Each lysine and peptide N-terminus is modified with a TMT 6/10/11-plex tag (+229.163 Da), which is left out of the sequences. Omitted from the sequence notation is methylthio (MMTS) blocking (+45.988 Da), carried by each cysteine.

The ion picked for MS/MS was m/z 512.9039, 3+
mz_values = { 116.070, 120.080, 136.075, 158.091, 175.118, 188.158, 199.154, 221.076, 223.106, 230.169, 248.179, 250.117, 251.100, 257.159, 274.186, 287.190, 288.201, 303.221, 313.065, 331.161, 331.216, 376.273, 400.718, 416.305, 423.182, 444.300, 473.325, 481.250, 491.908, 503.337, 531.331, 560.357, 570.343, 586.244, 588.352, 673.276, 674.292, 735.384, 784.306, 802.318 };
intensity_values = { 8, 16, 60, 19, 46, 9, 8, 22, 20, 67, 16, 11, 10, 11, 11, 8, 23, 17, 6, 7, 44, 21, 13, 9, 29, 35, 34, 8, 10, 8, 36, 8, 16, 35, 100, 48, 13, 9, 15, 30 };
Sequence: TLSGM[+15.9949]ESYCVR [0.99]
PTMs: oxidation on M5
Formula: C60[13C]4H106N15[15N]O21S3
Calculated monoisotopic mass: 1535.6985 Da
Error: -5.6 ppm
Backbone bonds with an ion: 10 of 10
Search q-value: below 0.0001
Observed mass: 1535.690 Da
Stretches of unproven order: none
Fragment matches: 136.075 Imm-Y, 158.091 y1-NH3, 175.118 y1, 223.106 internal SY-CO, 230.169 whole tag, 251.100 internal SY, 257.159 y2-NH3, 274.186 y2, 303.221 a1, 313.065 internal YC, 331.216 b1, 416.305 a2, 423.182 y3, 444.300 b2, 503.337 a3, 531.331 b3, 560.357 a4, 570.343 b4-H2O, 586.244 y4, 588.352 b4, 673.276 y5, 735.384 b5, 784.306 y6-H2O, 802.318 y6

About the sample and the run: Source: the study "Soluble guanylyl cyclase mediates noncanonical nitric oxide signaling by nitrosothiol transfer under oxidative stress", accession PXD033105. Species listed for the study: Mus musculus and Rattus norvegicus. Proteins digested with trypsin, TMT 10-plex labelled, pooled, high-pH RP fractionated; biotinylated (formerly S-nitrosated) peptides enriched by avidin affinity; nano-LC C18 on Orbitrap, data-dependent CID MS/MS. The sample was digested using trypsin. The experiment used Q Exactive HF as its mass spectrometer.